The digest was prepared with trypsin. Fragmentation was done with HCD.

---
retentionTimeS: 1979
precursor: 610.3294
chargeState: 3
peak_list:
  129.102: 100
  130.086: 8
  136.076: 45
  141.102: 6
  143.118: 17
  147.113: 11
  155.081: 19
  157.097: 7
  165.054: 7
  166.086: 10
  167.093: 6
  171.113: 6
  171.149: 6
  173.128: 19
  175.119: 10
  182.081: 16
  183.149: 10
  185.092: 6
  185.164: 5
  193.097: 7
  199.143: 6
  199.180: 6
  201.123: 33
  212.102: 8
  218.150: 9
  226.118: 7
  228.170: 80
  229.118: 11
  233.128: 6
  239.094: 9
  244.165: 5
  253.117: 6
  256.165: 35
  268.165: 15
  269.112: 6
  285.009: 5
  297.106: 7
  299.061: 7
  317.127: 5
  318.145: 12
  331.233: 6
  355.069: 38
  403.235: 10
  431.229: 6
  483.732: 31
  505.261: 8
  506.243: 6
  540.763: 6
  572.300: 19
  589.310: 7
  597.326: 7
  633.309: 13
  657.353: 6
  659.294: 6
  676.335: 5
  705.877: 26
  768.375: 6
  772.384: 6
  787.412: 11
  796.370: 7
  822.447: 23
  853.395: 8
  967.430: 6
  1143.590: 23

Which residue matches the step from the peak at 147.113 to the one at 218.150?
Observed difference: 71.037. Matching residue: alanine (A). Residue mass: 71.037.

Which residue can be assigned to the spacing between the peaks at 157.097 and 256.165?
The separation is 99.068, consistent with valine (V) at residue mass 99.068.

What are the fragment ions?
147.113: y1 +K, 218.150: y2 +A, 331.233: y3 +L, 822.447: y7, 1143.590: y10 +PSH, 572.300: y10(2+), 657.353: y12(2+) +GL, 705.877: y13(2+) +P, 787.412: y14(2+) +Y, 157.097: b1 +(+57.02)-V, 256.165: b2 +V, 130.086: y1-NH3, 201.123: y2-NH3, 129.102: a1, 228.170: a2, 143.118: int. GL-CO, 155.081: int. PG, 171.113: int. GL, 185.092: int. PS, 226.118: int. PQ, 268.165: int. PGL, 318.145: int. YPG, 431.229: int. YPGL, 589.310: int. PGLPSH, 136.076: Imm-Y

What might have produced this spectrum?
1. (+57.02)-VVYPGLPSHPQHELAK (highly likely, 85%)

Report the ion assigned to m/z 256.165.
m/z 256.165 is labelled b2, which refers to the first 2 residues (VV), charge 1+.

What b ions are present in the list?
b1 and b2.